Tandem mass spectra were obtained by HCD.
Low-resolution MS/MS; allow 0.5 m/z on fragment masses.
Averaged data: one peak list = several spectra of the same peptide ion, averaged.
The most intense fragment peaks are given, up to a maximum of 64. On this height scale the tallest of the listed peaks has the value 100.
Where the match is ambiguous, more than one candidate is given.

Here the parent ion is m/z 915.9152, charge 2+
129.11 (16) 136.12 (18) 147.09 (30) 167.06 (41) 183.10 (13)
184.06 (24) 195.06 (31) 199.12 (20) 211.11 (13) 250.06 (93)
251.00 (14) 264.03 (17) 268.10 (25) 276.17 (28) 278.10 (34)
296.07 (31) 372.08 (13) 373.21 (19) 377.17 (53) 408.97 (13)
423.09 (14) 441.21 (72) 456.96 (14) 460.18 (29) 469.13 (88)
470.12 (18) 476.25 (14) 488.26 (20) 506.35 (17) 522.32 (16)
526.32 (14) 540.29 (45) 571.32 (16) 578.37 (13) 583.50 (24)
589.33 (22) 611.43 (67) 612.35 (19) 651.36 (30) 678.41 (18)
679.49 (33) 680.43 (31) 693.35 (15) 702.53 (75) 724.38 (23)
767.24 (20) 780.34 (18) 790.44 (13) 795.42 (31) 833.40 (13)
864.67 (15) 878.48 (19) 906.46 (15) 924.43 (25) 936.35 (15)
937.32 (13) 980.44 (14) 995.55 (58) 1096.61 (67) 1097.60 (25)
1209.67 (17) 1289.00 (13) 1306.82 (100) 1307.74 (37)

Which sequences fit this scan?
1) MES[Phospho]PPLTAEAIAYTEK (99%)

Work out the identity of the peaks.
- 129.11: y1-18
- 136.12: imm. Y
- 147.09: y1
- 276.17: y2
- 377.17: y3
- 522.32: y4-18
- 540.29: y4
- 611.43: y5
- 612.35: y5 iso1
- 702.53: y13^2
- 724.38: y6
- 795.42: y7
- 906.46: y8-18
- 924.43: y8
- 995.55: y9
- 1096.61: y10
- 1097.60: y10 iso1
- 1209.67: y11
- 1306.82: y12
- 1307.74: y12 iso1

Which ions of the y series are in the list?
y1, y2, y3, y4, y5, y6, y7, y8, y9, y10, y11, y12 and y13.

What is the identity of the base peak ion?
m/z 1306.82 = y12; the last 12 residues (PLTAEAIAYTEK), charge 1+.

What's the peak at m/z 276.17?
The signal at m/z 276.17 is annotated y2: the last 2 residues (EK), charge 1+.